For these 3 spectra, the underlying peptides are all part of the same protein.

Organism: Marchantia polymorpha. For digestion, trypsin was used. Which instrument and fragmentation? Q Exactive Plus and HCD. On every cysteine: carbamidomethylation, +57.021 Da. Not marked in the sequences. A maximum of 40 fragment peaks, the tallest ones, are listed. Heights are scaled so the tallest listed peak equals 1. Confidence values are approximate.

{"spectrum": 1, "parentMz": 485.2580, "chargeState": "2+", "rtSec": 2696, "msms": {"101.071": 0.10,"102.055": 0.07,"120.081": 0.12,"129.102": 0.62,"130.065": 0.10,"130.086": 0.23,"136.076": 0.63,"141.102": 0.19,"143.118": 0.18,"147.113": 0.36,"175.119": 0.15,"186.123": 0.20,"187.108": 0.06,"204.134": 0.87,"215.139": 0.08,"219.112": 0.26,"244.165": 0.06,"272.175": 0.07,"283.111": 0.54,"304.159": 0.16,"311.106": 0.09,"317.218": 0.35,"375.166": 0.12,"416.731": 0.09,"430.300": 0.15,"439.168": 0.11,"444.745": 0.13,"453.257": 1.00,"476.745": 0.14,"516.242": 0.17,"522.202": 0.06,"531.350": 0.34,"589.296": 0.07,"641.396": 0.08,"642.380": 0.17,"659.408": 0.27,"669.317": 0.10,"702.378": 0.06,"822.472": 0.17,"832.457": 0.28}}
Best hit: M[Oxidation]YQTLLGK, 99%
Ion assignments:
- 147.113: y1+
- 204.134: y2+
- 317.218: y3+
- 430.300: y4+
- 531.350: y5+
- 659.408: y6+
- 822.472: y7+
- 311.106: b2+
- 439.168: b3+
- 129.102: y1-H2O+
- 130.086: y1-NH3+
- 186.123: y2-H2O+
- 187.108: y2-NH3+
- 641.396: y6-H2O+
- 642.380: y6-NH3+
- 375.166: b3-CH4SO+
- 522.202: b4-H2O+
- 589.296: b5-CH4SO+
- 702.378: b6-CH4SO+
- 283.111: a2+
- 453.257: precursor-CH4SO++
- 476.745: precursor-NH3++
- 215.139: int TL
- 101.071: immonium Q
- 136.076: immonium Y

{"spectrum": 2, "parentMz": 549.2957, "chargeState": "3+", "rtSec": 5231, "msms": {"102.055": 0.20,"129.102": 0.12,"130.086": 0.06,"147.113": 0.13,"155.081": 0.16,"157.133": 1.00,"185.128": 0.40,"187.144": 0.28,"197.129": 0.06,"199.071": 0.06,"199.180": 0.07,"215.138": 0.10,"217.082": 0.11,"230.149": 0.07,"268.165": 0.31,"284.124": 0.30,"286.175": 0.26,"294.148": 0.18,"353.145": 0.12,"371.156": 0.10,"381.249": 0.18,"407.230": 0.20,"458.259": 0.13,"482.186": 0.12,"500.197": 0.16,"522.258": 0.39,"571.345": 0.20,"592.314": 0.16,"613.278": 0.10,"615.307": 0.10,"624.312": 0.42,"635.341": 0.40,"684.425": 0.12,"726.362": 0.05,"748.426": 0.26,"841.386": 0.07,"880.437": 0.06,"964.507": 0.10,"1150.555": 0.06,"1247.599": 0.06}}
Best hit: AITLPGESELIDLM[Oxidation]K, 99%
Ion assignments:
- 147.113: y1+
- 294.148: y2+
- 407.230: y3+
- 522.258: y4+
- 635.341: y5+
- 748.426: y6+
- 964.507: y8+
- 1150.555: y10+
- 624.312: y11++
- 185.128: b2+
- 286.175: b3+
- 129.102: y1-H2O+
- 130.086: y1-NH3+
- 230.149: y2-CH4SO+
- 458.259: y4-CH4SO+
- 571.345: y5-CH4SO+
- 684.425: y6-CH4SO+
- 592.314: y11-CH4SO++
- 615.307: y11-H2O++
- 268.165: b3-H2O+
- 381.249: b4-H2O+
- 880.437: b9-H2O+
- 157.133: a2+
- 155.081: int PG
- 187.144: int IT-CO
- 197.129: int IT-H2O
- 199.071: int ES-H2O
- 215.138: int IT
- 217.082: int ES
- 284.124: int PGE
- 371.156: int PGES
- 500.197: int PGESE
- 613.278: int PGESEL
- 102.055: immonium E

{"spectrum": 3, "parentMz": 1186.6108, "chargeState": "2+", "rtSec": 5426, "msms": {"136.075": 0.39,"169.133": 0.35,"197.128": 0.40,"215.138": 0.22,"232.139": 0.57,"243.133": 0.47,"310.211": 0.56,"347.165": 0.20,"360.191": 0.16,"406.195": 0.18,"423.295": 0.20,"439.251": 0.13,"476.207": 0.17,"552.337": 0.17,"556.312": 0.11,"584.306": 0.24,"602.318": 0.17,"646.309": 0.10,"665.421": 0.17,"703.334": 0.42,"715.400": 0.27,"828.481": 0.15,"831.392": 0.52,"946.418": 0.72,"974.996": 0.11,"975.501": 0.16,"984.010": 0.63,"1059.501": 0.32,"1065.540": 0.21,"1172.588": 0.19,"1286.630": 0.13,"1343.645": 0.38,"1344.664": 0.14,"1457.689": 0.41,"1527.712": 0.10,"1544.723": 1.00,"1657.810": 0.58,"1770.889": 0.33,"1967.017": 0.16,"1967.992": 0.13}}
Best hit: ELYPVLLSNGNLIDQGGLEDGR, 99%
Ion assignments:
- 232.139: y2+
- 347.165: y3+
- 476.207: y4+
- 646.309: y6+
- 703.334: y7+
- 831.392: y8+
- 946.418: y9+
- 1059.501: y10+
- 1172.588: y11+
- 1286.630: y12+
- 1343.645: y13+
- 1457.689: y14+
- 1544.723: y15+
- 1657.810: y16+
- 1770.889: y17+
- 1967.017: y19+
- 984.010: y19++
- 1065.540: y20++
- 243.133: b2+
- 406.195: b3+
- 602.318: b5+
- 715.400: b6+
- 828.481: b7+
- 974.996: y19-H2O++
- 975.501: y19-NH3++
- 584.306: b5-H2O+
- 215.138: a2+
- 169.133: int PV-CO
- 197.128: int PV
- 310.211: int PVL
- 360.191: int YPV
- 423.295: int PVLL
- 136.075: immonium Y

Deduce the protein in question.
Peptidase M1 leukotriene A4 hydrolase/aminopeptidase C-terminal domain-containing protein (AXG93_3102s1340, A0A176W8A8).

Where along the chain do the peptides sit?
ELYPVLLSNGNLIDQGGLEDGR (326-347), MYQTLLGK (554-561), AITLPGESELIDLMK (793-807).

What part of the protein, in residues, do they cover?
That is 45 of 1033 residues, so 4%.